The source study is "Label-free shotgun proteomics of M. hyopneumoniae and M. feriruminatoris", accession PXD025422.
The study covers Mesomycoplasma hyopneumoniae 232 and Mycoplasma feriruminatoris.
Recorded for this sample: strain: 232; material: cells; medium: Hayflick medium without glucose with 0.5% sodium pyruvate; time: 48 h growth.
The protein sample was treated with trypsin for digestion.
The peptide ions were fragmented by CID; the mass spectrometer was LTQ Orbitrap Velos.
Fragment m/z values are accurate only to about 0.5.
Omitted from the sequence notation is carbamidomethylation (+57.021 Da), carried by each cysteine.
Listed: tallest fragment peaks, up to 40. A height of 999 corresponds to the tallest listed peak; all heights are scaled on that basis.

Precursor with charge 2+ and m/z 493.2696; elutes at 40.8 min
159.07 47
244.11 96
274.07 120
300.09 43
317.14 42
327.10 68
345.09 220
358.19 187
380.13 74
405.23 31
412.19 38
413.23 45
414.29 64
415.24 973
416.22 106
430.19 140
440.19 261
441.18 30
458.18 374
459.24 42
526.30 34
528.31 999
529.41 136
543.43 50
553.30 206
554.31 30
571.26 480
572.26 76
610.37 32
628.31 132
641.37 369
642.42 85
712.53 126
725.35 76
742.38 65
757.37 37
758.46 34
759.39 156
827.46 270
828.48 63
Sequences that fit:
* SADAILGNPK - very strong
Modified residues: none | Theoretical neutral mass: 984.5240 Da | Matched intensity: 92% | Bond coverage: 7 of 9 | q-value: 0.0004 | Protein match: Hemoglobin fetal subunit beta (P02081) | Location: 49-58 | Organism: Bos taurus | Observed mass: 984.525 Da
Labelled peaks:
159.07 47 b2
244.11 96 y2
274.07 120 b3
300.09 43 unknown
317.14 42 a4
327.10 68 b4-H2O
345.09 220 b4
358.19 187 y3
380.13 74 unknown
405.23 31 y8-H2O 2+
412.19 38 unknown
413.23 45 unknown
414.29 64 y8 2+
415.24 973 y4
416.22 106 y4 iso1
430.19 140 a5
440.19 261 b5-H2O
441.18 30 b5-H2O iso1
458.18 374 b5
459.24 42 b5 iso1
526.30 34 unknown
528.31 999 y5
529.41 136 y5 iso1
543.43 50 unknown
553.30 206 b6-H2O
554.31 30 unknown
571.26 480 b6
572.26 76 b6 iso1
610.37 32 b7-H2O
628.31 132 b7
641.37 369 y6
642.42 85 y6 iso1
712.53 126 y7
725.35 76 b8-NH3
742.38 65 b8
757.37 37 unknown
758.46 34 unknown
759.39 156 unknown
827.46 270 y8
828.48 63 y8 iso1